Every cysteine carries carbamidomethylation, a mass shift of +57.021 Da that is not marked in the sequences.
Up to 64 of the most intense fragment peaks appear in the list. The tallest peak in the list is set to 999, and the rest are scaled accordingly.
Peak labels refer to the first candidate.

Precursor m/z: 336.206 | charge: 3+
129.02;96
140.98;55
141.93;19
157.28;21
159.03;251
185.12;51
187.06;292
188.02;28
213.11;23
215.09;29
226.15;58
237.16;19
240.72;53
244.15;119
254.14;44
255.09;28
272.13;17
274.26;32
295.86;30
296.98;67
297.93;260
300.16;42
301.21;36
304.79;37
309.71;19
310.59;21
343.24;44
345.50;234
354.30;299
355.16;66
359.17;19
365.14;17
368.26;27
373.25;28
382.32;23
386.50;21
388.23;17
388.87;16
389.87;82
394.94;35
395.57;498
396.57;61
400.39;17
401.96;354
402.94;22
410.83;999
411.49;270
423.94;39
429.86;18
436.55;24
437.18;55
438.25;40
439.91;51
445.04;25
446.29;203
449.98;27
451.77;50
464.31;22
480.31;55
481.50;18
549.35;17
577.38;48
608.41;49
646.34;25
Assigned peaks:
* 129.02 = y(1)-H2O
* 159.03 = a(2)
* 187.06 = b(2)
* 244.15 = y(2)
* 297.93 = y(8)+++
* 300.16 = b(3)
* 343.24 = y(3)
* 354.30 = y(6)++
* 410.83 = y(7)++
* 446.29 = y(8)++
* 480.31 = y(4)
* 481.50 = y(4) M+1
* 608.41 = y(5)
Putative peptide: DAIVKHVPK (prob. 99%)
PTMs: none; Formula: C46H79N13O12; Calculated monoisotopic mass: 1005.5971 Da; Bonds covered: 7 of 8; From protein: Probable 5-methyltetrahydropteroyltriglutamate--homocysteine methyltransferase (met26, Q9UT19); Position in protein: 718-726; Organism: Schizosaccharomyces pombe; Residues the ladder does not order: P8-K9

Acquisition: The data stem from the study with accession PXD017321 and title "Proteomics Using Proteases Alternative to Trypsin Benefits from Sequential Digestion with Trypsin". The material is from Schizosaccharomyces pombe OY26. Experimental condition: strain: oy26; material: whole cell lysate; extract: in-gel digest with AspN. The digestion used Asp-N. Instrument: LTQ Orbitrap Elite; fragmentation: CID. Fragment tolerance: 0.5 m/z.